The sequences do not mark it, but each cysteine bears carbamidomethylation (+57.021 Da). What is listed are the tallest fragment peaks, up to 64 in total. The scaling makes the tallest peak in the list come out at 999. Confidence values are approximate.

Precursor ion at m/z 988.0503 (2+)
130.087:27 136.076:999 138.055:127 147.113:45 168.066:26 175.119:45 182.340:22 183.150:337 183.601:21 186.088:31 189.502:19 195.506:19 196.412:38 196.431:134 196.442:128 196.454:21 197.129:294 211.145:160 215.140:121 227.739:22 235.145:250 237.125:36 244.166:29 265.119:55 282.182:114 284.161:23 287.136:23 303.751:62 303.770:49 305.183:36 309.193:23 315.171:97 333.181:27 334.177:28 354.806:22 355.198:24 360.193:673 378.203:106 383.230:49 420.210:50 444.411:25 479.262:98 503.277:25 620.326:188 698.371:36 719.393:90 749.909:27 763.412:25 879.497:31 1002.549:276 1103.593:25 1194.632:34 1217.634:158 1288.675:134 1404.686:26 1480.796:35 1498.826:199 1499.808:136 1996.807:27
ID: ITYVPIAGGTPSVVTVDGTK [good, 90%]
Molecular formula: C89H147N21O29 | Monoisotopic mass: 1974.0674 Da | Bond coverage: 12 of 19 | Organism: Equus caballus | Measured neutral mass: 1974.086 Da | Residues the ladder does not order: I1-T2, P5-I6, P11-V13, T15-V16, G18-T19
Identified fragments:
- 147.113: y1+
- 305.183: y3+
- 420.210: y4+
- 620.326: y6+
- 719.393: y7+
- 1002.549: y10+
- 1103.593: y11+
- 1217.634: y13+
- 1288.675: y14+
- 1498.826: y16+
- 749.909: y16++
- 215.140: b2+
- 378.203: b3+
- 130.087: y1-NH3+
- 1480.796: y16-H2O+
- 197.129: b2-H2O+
- 360.193: b3-H2O+
- 183.150: internal PI-CO
- 186.088: internal AGG
- 211.145: internal PI
- 237.125: internal TY-CO
- 265.119: internal TY
- 282.182: internal PIA
- 284.161: internal PSV
- 287.136: internal AGGT
- 383.230: internal PSVV
- 136.076: Imm-Y

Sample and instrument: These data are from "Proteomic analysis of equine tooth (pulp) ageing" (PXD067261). The biological material was derived from Equus caballus. Label-free proteomics of horse cheek tooth dental pulp to characterise protein changes with ageing and dental disease. Teeth came from mature adult, old healthy and diseased (apical infection) horses, with old healthy teeth as age-matched controls for disease. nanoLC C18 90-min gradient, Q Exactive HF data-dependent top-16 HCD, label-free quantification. The sample: material: dental pulp of cheek tooth; extract: guanidine hydrochloride extract. The enzyme used for digestion was trypsin. Spectrometer: Q Exactive HF.